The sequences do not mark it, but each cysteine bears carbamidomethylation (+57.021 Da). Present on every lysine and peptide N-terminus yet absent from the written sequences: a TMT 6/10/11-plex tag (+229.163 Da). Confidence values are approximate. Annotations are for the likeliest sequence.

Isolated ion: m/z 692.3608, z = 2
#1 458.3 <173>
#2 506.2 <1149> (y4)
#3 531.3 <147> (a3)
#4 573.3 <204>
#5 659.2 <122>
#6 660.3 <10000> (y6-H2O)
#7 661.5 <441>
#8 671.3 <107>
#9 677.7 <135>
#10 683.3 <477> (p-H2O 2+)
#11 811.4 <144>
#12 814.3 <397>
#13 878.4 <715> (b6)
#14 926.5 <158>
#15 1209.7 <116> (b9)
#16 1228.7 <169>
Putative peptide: ESIM(+15.99)GDAFIR
Reliability: 60%
Other candidates: anything else (prob. 40%)
Precursor neutral mass: 1382.707 Da

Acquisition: The sample is from Paratrimastix pyriformis. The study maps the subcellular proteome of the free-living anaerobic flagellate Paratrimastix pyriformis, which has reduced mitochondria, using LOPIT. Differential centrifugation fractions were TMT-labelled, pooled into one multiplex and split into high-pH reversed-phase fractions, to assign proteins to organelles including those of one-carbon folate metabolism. Experimental condition: material: cells; tmt channels: differential centrifugation subcellular fractions (LOPIT). Cleavage enzyme: trypsin. Fragmentation was carried out by CID, with Orbitrap Fusion as the instrument. Expect fragment mass errors of up to 0.5 m/z.